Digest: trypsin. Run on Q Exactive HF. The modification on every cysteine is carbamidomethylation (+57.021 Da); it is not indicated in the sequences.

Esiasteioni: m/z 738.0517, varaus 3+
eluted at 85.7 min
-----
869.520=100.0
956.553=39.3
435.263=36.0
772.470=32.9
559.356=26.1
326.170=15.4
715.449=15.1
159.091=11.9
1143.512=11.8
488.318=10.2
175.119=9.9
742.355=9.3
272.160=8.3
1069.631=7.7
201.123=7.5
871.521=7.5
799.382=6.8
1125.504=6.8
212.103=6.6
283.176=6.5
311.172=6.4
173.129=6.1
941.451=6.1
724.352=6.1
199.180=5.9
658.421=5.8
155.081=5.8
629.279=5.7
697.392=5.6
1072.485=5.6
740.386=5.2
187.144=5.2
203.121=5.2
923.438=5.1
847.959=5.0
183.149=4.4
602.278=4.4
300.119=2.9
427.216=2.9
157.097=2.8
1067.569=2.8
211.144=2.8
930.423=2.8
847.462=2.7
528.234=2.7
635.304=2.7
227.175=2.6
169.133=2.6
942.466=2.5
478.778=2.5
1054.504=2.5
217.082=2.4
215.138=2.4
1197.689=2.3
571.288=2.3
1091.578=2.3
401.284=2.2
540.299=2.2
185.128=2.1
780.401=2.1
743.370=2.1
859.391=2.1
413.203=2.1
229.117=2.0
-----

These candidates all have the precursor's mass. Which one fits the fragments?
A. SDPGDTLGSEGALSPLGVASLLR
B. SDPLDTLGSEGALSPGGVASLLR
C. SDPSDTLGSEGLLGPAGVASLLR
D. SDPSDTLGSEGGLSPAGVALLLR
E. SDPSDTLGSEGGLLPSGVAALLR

Result: B, SDPLDTLGSEGALSPGGVASLLR. Number of matched b and y ions: 7 for A, 21 for B, 7 for C, 3 for D and 3 for E.

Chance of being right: 0.99
Fragment matches:
m/z 175.119: y1
m/z 401.284: y3
m/z 488.318: y4
m/z 559.356: y5
m/z 658.421: y6
m/z 715.449: y7
m/z 772.470: y8
m/z 869.520: y9
m/z 435.263: y9²⁺
m/z 956.553: y10
m/z 478.778: y10²⁺
m/z 1069.631: y11
m/z 1197.689: y13
m/z 300.119: b3
m/z 413.203: b4
m/z 528.234: b5
m/z 629.279: b6
m/z 742.355: b7
m/z 799.382: b8
m/z 1072.485: b11
m/z 1143.512: b12
m/z 724.352: b7-H2O
m/z 1125.504: b12-H2O
m/z 155.081: int(PG)
m/z 157.097: int(GV)
m/z 173.129: int(LS-CO)
m/z 183.149: int(PL-CO)
m/z 185.128: int(AL)
m/z 187.144: int(TL-CO)
m/z 199.180: int(LL-CO)
m/z 201.123: int(LS)
m/z 211.144: int(PL)
m/z 212.103: int(PGG)
m/z 215.138: int(TL)
m/z 217.082: int(DT)
m/z 227.175: int(LL)
m/z 229.117: int(LD)
m/z 272.160: int(TLG)
m/z 311.172: int(PGGV)
m/z 326.170: int(DPL)
m/z 427.216: int(PLDT)
m/z 540.299: int(PLDTL)